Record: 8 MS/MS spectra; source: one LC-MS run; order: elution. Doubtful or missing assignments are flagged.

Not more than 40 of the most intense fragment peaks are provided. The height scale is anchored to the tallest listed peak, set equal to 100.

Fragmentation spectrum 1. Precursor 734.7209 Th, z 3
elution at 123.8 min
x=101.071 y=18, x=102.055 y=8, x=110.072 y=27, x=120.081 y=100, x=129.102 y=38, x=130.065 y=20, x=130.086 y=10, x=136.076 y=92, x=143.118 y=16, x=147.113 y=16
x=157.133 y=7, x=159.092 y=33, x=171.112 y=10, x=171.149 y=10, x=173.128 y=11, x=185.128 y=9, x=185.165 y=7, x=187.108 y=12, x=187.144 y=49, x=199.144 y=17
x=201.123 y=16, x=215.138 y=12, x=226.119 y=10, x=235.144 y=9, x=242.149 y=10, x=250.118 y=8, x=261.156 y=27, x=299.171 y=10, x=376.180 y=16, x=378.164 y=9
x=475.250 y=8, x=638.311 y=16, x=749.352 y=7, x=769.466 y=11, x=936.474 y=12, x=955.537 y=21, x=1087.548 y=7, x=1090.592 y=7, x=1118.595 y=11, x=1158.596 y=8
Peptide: TIGLREVWYFGLQYVDNK as its M+1 isotope
Confidence: 99%
Not ruled out: none found
Matched intensity: 75%
From protein: Ezrin (Ezr, P26040)
Fragment ions:
x=101.071 y=18 Q immonium, x=102.055 y=8 E immonium, x=110.072 y=27 unassigned, x=120.081 y=100 F immonium, x=129.102 y=38 y1-H2O, x=130.065 y=20 unassigned, x=130.086 y=10 y1-NH3, x=136.076 y=92 Y immonium, x=143.118 y=16 int(IG-CO), x=147.113 y=16 y1
x=157.133 y=7 unassigned, x=159.092 y=33 W immonium, x=171.112 y=10 int(IG), x=171.149 y=10 unassigned, x=173.128 y=11 unassigned, x=185.128 y=9 unassigned, x=185.165 y=7 unassigned, x=187.108 y=12 unassigned, x=187.144 y=49 a2, x=199.144 y=17 unassigned
x=201.123 y=16 unassigned, x=215.138 y=12 b2, x=226.119 y=10 unassigned, x=235.144 y=9 unassigned, x=242.149 y=10 int(LQ), x=250.118 y=8 unassigned, x=261.156 y=27 y2, x=299.171 y=10 int(GLQ), x=376.180 y=16 y3, x=378.164 y=9 int(YVD)
x=475.250 y=8 y4, x=638.311 y=16 y5, x=749.352 y=7 y6-NH3, x=769.466 y=11 b7, x=936.474 y=12 y8, x=955.537 y=21 b8, x=1087.548 y=7 unassigned, x=1090.592 y=7 unassigned, x=1118.595 y=11 b9, x=1158.596 y=8 unassigned

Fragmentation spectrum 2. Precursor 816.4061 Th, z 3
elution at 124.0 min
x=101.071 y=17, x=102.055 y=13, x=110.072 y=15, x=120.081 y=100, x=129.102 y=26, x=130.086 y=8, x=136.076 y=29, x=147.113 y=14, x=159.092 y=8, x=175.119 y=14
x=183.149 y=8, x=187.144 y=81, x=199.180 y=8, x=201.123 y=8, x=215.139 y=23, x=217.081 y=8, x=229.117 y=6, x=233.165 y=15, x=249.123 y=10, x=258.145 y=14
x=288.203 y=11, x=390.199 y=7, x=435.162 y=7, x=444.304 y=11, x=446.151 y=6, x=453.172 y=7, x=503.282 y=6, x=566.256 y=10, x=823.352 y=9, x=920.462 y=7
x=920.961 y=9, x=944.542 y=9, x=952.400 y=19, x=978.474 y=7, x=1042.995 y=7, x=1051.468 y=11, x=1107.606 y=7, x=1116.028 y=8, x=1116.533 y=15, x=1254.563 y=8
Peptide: TLFEDSFQQIMSFSPQDLRR as its M+2 isotope
Confidence: 35%
Not ruled out: TLFEDSFQ[Deamidated]QIMSFSPQDLRR as its M+1 isotope, probability 10%; TLFEDSFQQIMSFSPQ[Deamidated]DLRR as its M+1 isotope, probability 5%; TLFEDSFQQ[Deamidated]IMSFSPQDLRR as its M+1 isotope, probability 5%
Fragment ions (first sequence):
x=101.071 y=17 Q immonium, x=102.055 y=13 E immonium, x=110.072 y=15 unassigned, x=120.081 y=100 F immonium, x=129.102 y=26 unassigned, x=130.086 y=8 unassigned, x=136.076 y=29 unassigned, x=147.113 y=14 unassigned, x=159.092 y=8 unassigned, x=175.119 y=14 y1
x=183.149 y=8 unassigned, x=187.144 y=81 a2, x=199.180 y=8 unassigned, x=201.123 y=8 int(DL-CO), x=215.139 y=23 b2, x=217.081 y=8 unassigned, x=229.117 y=6 int(DL), x=233.165 y=15 unassigned, x=249.123 y=10 unassigned, x=258.145 y=14 unassigned
x=288.203 y=11 unassigned, x=390.199 y=7 unassigned, x=435.162 y=7 unassigned, x=444.304 y=11 y3, x=446.151 y=6 unassigned, x=453.172 y=7 unassigned, x=503.282 y=6 unassigned, x=566.256 y=10 unassigned, x=823.352 y=9 unassigned, x=920.462 y=7 y15 2+
x=920.961 y=9 y15 2+ isotope, x=944.542 y=9 unassigned, x=952.400 y=19 unassigned, x=978.474 y=7 unassigned, x=1042.995 y=7 unassigned, x=1051.468 y=11 unassigned, x=1107.606 y=7 unassigned, x=1116.028 y=8 y18 2+, x=1116.533 y=15 y18 2+ isotope, x=1254.563 y=8 unassigned

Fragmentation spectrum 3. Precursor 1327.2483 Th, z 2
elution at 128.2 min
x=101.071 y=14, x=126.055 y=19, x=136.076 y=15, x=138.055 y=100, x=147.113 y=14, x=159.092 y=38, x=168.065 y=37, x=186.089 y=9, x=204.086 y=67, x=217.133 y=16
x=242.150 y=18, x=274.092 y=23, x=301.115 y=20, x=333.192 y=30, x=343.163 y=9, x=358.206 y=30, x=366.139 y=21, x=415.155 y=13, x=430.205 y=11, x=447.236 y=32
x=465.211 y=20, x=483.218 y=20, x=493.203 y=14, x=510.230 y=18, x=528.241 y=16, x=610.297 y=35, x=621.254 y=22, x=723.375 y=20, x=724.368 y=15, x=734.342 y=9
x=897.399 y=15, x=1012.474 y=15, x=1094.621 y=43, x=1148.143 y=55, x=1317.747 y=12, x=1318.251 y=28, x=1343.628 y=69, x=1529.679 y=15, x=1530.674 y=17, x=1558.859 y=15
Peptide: EGLLLLSRPDRVTIGLLFWDGPGK as its M+1 isotope
Confidence: 55%
Not ruled out: none found
Fragment ions:
x=101.071 y=14 unassigned, x=126.055 y=19 unassigned, x=136.076 y=15 unassigned, x=138.055 y=100 unassigned, x=147.113 y=14 y1, x=159.092 y=38 W immonium, x=168.065 y=37 unassigned, x=186.089 y=9 unassigned, x=204.086 y=67 unassigned, x=217.133 y=16 unassigned
x=242.150 y=18 unassigned, x=274.092 y=23 unassigned, x=301.115 y=20 unassigned, x=333.192 y=30 unassigned, x=343.163 y=9 unassigned, x=358.206 y=30 y4, x=366.139 y=21 unassigned, x=415.155 y=13 unassigned, x=430.205 y=11 unassigned, x=447.236 y=32 int(LFW)
x=465.211 y=20 unassigned, x=483.218 y=20 unassigned, x=493.203 y=14 unassigned, x=510.230 y=18 unassigned, x=528.241 y=16 unassigned, x=610.297 y=35 unassigned, x=621.254 y=22 unassigned, x=723.375 y=20 unassigned, x=724.368 y=15 unassigned, x=734.342 y=9 unassigned
x=897.399 y=15 unassigned, x=1012.474 y=15 unassigned, x=1094.621 y=43 b10, x=1148.143 y=55 b20 2+, x=1317.747 y=12 p-H2O 2+, x=1318.251 y=28 p-NH3 2+, x=1343.628 y=69 unassigned, x=1529.679 y=15 unassigned, x=1530.674 y=17 unassigned, x=1558.859 y=15 y14

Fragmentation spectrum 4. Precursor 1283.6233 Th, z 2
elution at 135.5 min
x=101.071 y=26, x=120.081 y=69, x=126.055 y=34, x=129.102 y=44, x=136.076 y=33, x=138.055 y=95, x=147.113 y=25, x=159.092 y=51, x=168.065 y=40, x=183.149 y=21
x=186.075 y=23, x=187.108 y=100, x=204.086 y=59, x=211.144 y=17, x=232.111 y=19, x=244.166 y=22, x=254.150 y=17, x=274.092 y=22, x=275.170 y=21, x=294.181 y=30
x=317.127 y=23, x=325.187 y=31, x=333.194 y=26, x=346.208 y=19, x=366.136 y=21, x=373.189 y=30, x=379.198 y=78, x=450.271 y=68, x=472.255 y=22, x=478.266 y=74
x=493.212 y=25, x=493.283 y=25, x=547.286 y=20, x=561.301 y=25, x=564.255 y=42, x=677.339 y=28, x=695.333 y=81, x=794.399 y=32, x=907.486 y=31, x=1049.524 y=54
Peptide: EPLGVC[Carbamidomethyl]VGIGAWNYPFQIAC[Carbamidomethyl]WK as its M+1 isotope
Confidence: 60%
Not ruled out: none found
Fragment ions:
x=101.071 y=26 Q immonium, x=120.081 y=69 F immonium, x=126.055 y=34 unassigned, x=129.102 y=44 y1-H2O, x=136.076 y=33 Y immonium, x=138.055 y=95 unassigned, x=147.113 y=25 y1, x=159.092 y=51 W immonium, x=168.065 y=40 unassigned, x=183.149 y=21 unassigned
x=186.075 y=23 unassigned, x=187.108 y=100 unassigned, x=204.086 y=59 unassigned, x=211.144 y=17 unassigned, x=232.111 y=19 unassigned, x=244.166 y=22 unassigned, x=254.150 y=17 unassigned, x=274.092 y=22 unassigned, x=275.170 y=21 unassigned, x=294.181 y=30 unassigned
x=317.127 y=23 int(GVC[Carbamidomethyl]), x=325.187 y=31 unassigned, x=333.194 y=26 y2, x=346.208 y=19 unassigned, x=366.136 y=21 unassigned, x=373.189 y=30 int(PFQ), x=379.198 y=78 b4-H2O, x=450.271 y=68 unassigned, x=472.255 y=22 unassigned, x=478.266 y=74 b5-H2O
x=493.212 y=25 unassigned, x=493.283 y=25 unassigned, x=547.286 y=20 unassigned, x=561.301 y=25 unassigned, x=564.255 y=42 y4, x=677.339 y=28 y5, x=695.333 y=81 unassigned, x=794.399 y=32 b8-H2O, x=907.486 y=31 b9-H2O, x=1049.524 y=54 y8

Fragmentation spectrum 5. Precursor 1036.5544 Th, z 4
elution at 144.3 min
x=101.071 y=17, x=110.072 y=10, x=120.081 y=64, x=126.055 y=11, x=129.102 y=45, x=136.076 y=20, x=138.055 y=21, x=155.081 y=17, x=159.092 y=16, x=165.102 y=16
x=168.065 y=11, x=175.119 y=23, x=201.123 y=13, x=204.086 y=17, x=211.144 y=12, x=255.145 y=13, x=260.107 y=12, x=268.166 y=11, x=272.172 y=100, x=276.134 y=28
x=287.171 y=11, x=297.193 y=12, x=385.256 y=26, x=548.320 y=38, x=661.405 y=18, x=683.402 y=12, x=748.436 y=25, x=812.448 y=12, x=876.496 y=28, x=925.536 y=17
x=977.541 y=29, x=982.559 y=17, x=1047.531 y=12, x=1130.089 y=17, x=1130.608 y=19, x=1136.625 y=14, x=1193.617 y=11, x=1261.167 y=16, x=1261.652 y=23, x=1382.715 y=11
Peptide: TGKPLSVELGPGIMGAIFDGIQRPLSDISSQTQSIYIPR as its M+1 isotope
Confidence: 55%
Not ruled out: TGKPLSVELGPGIMGAIFDGIQRPLSDISSQ[Deamidated]TQSIYIPR, probability 30%
Fragment ions (first sequence):
x=101.071 y=17 Q immonium, x=110.072 y=10 unassigned, x=120.081 y=64 F immonium, x=126.055 y=11 unassigned, x=129.102 y=45 unassigned, x=136.076 y=20 Y immonium, x=138.055 y=21 unassigned, x=155.081 y=17 int(GP), x=159.092 y=16 unassigned, x=165.102 y=16 unassigned
x=168.065 y=11 unassigned, x=175.119 y=23 y1, x=201.123 y=13 int(LS), x=204.086 y=17 unassigned, x=211.144 y=12 int(PL), x=255.145 y=13 y2-NH3, x=260.107 y=12 int(MGA), x=268.166 y=11 int(LGP), x=272.172 y=100 y2, x=276.134 y=28 unassigned
x=287.171 y=11 b3, x=297.193 y=12 unassigned, x=385.256 y=26 y3, x=548.320 y=38 y4, x=661.405 y=18 y5, x=683.402 y=12 b7, x=748.436 y=25 y6, x=812.448 y=12 b8, x=876.496 y=28 y7, x=925.536 y=17 b9
x=977.541 y=29 y8, x=982.559 y=17 b10, x=1047.531 y=12 unassigned, x=1130.089 y=17 unassigned, x=1130.608 y=19 unassigned, x=1136.625 y=14 b12, x=1193.617 y=11 unassigned, x=1261.167 y=16 y22 2+, x=1261.652 y=23 y11-H2O, x=1382.715 y=11 unassigned

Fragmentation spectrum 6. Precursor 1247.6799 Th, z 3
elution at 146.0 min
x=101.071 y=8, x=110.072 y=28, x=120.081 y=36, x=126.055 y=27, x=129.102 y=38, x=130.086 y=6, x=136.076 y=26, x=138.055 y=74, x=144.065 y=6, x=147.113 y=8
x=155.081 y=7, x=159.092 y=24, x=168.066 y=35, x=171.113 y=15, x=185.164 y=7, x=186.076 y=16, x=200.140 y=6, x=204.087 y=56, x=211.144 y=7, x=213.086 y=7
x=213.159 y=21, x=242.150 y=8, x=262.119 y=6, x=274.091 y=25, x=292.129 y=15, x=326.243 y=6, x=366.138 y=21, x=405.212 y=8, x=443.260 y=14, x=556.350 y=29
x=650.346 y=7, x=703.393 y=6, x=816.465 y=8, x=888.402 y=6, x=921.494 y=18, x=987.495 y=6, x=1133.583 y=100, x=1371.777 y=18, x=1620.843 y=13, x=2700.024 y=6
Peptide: VASGKLPINHQIIYQLQDVFNLLPDASLQEFVK as its M+3 isotope
Confidence: 65%
Not ruled out: VASGKLPIN[Deamidated]HQIIYQLQDVFNLLPDASLQEFVK as its M+2 isotope, probability 10%
Fragment ions (first sequence):
x=101.071 y=8 Q immonium, x=110.072 y=28 H immonium, x=120.081 y=36 F immonium, x=126.055 y=27 unassigned, x=129.102 y=38 y1-H2O, x=130.086 y=6 y1-NH3, x=136.076 y=26 Y immonium, x=138.055 y=74 unassigned, x=144.065 y=6 unassigned, x=147.113 y=8 y1
x=155.081 y=7 unassigned, x=159.092 y=24 unassigned, x=168.066 y=35 unassigned, x=171.113 y=15 b2, x=185.164 y=7 unassigned, x=186.076 y=16 unassigned, x=200.140 y=6 unassigned, x=204.087 y=56 unassigned, x=211.144 y=7 unassigned, x=213.086 y=7 unassigned
x=213.159 y=21 unassigned, x=242.150 y=8 unassigned, x=262.119 y=6 unassigned, x=274.091 y=25 unassigned, x=292.129 y=15 unassigned, x=326.243 y=6 unassigned, x=366.138 y=21 unassigned, x=405.212 y=8 int(IYQ), x=443.260 y=14 b5, x=556.350 y=29 b6
x=650.346 y=7 y5, x=703.393 y=6 unassigned, x=816.465 y=8 unassigned, x=888.402 y=6 unassigned, x=921.494 y=18 y8, x=987.495 y=6 unassigned, x=1133.583 y=100 y10, x=1371.777 y=18 unassigned, x=1620.843 y=13 y14, x=2700.024 y=6 unassigned

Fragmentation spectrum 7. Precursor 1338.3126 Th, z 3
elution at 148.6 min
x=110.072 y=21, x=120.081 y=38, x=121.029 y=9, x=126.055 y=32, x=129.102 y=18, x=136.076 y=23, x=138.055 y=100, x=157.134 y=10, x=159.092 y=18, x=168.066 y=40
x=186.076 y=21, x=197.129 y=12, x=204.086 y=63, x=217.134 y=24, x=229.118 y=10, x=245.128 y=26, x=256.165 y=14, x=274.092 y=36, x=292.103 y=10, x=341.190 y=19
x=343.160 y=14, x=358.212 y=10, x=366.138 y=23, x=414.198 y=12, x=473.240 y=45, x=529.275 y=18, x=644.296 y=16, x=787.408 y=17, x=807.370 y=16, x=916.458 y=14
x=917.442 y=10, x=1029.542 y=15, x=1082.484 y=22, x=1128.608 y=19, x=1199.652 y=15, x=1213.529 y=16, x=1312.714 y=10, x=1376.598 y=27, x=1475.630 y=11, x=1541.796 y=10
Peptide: AAIC[Carbamidomethyl]SGKVEIVAINDPFIDLNYMVYMFQYDSTHGK as its M+3 isotope
Confidence: 85%
Not ruled out: none found
Matched intensity: 49%
Fragment ions:
x=110.072 y=21 H immonium, x=120.081 y=38 F immonium, x=121.029 y=9 unassigned, x=126.055 y=32 unassigned, x=129.102 y=18 y1-H2O, x=136.076 y=23 Y immonium, x=138.055 y=100 unassigned, x=157.134 y=10 unassigned, x=159.092 y=18 unassigned, x=168.066 y=40 unassigned
x=186.076 y=21 unassigned, x=197.129 y=12 unassigned, x=204.086 y=63 unassigned, x=217.134 y=24 unassigned, x=229.118 y=10 unassigned, x=245.128 y=26 unassigned, x=256.165 y=14 b3, x=274.092 y=36 unassigned, x=292.103 y=10 unassigned, x=341.190 y=19 y3
x=343.160 y=14 int(IND), x=358.212 y=10 int(PFI), x=366.138 y=23 unassigned, x=414.198 y=12 int(AIND), x=473.240 y=45 int(DPFI), x=529.275 y=18 y5, x=644.296 y=16 y6, x=787.408 y=17 b8, x=807.370 y=16 y7, x=916.458 y=14 b9
x=917.442 y=10 unassigned, x=1029.542 y=15 b10, x=1082.484 y=22 y9, x=1128.608 y=19 b11, x=1199.652 y=15 b12, x=1213.529 y=16 y10, x=1312.714 y=10 b13, x=1376.598 y=27 y11, x=1475.630 y=11 unassigned, x=1541.796 y=10 b15

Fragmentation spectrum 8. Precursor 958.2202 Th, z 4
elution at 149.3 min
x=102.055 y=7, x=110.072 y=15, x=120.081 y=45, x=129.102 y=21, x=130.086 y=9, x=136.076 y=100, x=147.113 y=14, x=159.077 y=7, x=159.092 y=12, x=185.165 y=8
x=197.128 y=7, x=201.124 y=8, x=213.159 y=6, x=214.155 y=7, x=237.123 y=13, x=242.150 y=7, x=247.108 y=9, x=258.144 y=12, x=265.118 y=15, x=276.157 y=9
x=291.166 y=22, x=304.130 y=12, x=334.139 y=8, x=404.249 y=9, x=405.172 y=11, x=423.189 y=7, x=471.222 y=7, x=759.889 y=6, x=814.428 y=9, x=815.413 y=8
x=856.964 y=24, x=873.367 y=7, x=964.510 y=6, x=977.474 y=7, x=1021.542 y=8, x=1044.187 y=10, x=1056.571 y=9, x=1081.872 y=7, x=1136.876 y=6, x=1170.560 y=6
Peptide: ASYTYLSLGFFFDRDDVALEGVGHFFRELAEEK as its M+1 isotope
Confidence: 90%
Not ruled out: none found
Matched intensity: 69%
Fragment ions:
x=102.055 y=7 E immonium, x=110.072 y=15 H immonium, x=120.081 y=45 F immonium, x=129.102 y=21 y1-H2O, x=130.086 y=9 y1-NH3, x=136.076 y=100 Y immonium, x=147.113 y=14 y1, x=159.077 y=7 b2, x=159.092 y=12 unassigned, x=185.165 y=8 unassigned
x=197.128 y=7 unassigned, x=201.124 y=8 int(LS), x=213.159 y=6 unassigned, x=214.155 y=7 unassigned, x=237.123 y=13 int(YT-CO), x=242.150 y=7 unassigned, x=247.108 y=9 int(YT-H2O), x=258.144 y=12 y2-H2O, x=265.118 y=15 int(YT), x=276.157 y=9 y2
x=291.166 y=22 unassigned, x=304.130 y=12 b3-H2O, x=334.139 y=8 unassigned, x=404.249 y=9 unassigned, x=405.172 y=11 b4-H2O, x=423.189 y=7 b4, x=471.222 y=7 unassigned, x=759.889 y=6 y13 2+, x=814.428 y=9 unassigned, x=815.413 y=8 y14-H2O 2+
x=856.964 y=24 unassigned, x=873.367 y=7 unassigned, x=964.510 y=6 unassigned, x=977.474 y=7 y25 3+, x=1021.542 y=8 y8, x=1044.187 y=10 y27 3+, x=1056.571 y=9 unassigned, x=1081.872 y=7 y28 3+, x=1136.876 y=6 unassigned, x=1170.560 y=6 unassigned

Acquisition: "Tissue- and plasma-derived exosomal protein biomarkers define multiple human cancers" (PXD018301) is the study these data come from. The study covers Homo sapiens and Mus musculus. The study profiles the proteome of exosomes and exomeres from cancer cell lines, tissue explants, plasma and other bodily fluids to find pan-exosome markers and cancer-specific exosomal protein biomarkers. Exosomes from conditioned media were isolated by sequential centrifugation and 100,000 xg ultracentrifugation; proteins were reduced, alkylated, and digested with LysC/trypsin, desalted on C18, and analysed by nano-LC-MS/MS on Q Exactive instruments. Sample details: strain: Pan02 (pancreatic cancer cell line); material: exosomes from cell culture supernatant; extract: sequential ultracentrifugation, tryptic digest. Protease used: trypsin. Fragmented by HCD.